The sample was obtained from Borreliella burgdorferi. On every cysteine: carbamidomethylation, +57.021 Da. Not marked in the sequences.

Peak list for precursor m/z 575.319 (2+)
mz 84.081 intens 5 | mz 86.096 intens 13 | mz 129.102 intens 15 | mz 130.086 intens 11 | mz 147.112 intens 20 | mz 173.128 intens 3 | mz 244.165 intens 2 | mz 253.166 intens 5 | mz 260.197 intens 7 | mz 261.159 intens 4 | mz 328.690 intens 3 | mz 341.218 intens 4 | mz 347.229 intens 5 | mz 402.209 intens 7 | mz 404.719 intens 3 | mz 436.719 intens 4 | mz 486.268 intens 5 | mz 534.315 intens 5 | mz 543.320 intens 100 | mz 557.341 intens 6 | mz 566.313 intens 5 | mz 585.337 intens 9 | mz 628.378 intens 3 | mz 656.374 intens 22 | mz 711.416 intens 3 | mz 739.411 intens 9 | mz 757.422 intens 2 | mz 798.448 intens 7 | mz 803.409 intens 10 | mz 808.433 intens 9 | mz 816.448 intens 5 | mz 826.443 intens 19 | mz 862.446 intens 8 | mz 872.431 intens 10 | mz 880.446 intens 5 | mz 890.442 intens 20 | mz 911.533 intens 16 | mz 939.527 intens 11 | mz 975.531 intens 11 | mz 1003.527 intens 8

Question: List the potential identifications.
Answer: LRSEVAM(ox)SIK (high, 99%)

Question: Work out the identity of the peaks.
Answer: immonium K-NH3 at 84.08; immonium L/I at 86.10; y1-H2O at 129.10; y1-NH3 at 130.09; y1 at 147.11; b2-NH3 at 253.17; y2 at 260.20; b6 2+ at 328.69; y3 at 347.23; b7 2+ at 402.21; b8-H2O 2+ at 436.72; b4 at 486.27; p-CH4SO 2+ at 543.32; a5 at 557.34; p-H2O 2+ at 566.31; b5 at 585.34; a6 at 628.38; b6 at 656.37; b7-CH4SO at 739.41; b7 at 803.41; y8-CH4SO at 816.45; b8-CH4SO at 826.44; a8 at 862.45; b8-H2O at 872.43; y8 at 880.45; b8 at 890.44; b9-CH4SO at 939.53; a9 at 975.53; b9 at 1003.53

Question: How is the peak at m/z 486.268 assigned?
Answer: mz=486.268; ion=b4; description=the first 4 residues (LRSE), charge 1+

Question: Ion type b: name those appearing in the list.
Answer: b4, b5, b6, b7, b8 and b9.